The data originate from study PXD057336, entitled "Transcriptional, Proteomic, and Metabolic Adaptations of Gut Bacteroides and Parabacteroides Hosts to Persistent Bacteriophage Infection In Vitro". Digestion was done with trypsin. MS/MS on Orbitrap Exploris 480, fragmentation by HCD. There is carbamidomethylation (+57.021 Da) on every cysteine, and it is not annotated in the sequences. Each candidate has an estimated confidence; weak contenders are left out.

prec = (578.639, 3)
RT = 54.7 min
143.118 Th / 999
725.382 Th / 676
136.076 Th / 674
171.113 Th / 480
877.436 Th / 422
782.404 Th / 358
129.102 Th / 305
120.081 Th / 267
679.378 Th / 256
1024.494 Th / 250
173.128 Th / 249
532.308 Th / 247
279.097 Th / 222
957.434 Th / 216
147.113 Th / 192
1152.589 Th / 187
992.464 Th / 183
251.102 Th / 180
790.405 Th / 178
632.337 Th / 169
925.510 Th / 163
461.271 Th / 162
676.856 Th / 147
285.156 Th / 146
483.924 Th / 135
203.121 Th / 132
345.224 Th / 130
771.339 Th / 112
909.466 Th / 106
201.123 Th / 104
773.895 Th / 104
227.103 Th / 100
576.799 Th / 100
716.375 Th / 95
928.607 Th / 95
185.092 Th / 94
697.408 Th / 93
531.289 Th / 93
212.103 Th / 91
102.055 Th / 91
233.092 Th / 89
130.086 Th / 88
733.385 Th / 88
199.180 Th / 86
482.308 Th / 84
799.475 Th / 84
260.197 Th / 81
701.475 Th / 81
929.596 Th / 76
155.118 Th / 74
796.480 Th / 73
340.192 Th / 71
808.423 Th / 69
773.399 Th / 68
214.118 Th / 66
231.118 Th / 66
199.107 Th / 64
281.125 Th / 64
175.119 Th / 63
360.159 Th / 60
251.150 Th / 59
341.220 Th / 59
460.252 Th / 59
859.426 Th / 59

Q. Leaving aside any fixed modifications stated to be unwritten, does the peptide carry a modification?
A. No modification to report.

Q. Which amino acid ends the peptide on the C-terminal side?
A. It is lysine (K).

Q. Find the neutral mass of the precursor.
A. First m/z − 1.00728, then × 3: 1732.895 Da.

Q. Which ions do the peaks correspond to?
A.
- y1 +K, 147.113
- y2 +I, 260.197
- y4 +SN, 461.271
- y5 +A, 532.308
- y6 +F, 679.378
- y6²⁺, 340.192
- y7 +E, 808.423
- y8 +T, 909.466
- y9 +D, 1024.494
- y10 +K, 1152.589
- y10²⁺, 576.799
- y12²⁺ +SI, 676.856
- y13²⁺ +P, 725.382
- y13³⁺, 483.924
- y14²⁺ +N, 782.404
- b2 +AV, 171.113
- b3 +N, 285.156
- y1-H2O, 129.102
- y1-NH3, 130.086
- y7-H2O, 790.405
- y13-H2O²⁺, 716.375
- y14-H2O²⁺, 773.399
- y14-NH3²⁺, 773.895
- a2, 143.118
- internal-SI-CO, 173.128
- internal-PS, 185.092
- internal-SI, 201.123
- internal-NP, 212.103
- internal-VN, 214.118
- imm E, 102.055
- imm F, 120.081

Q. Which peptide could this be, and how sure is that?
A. AVNPSIKDTEFASNIK
ID confidence: confident, 99%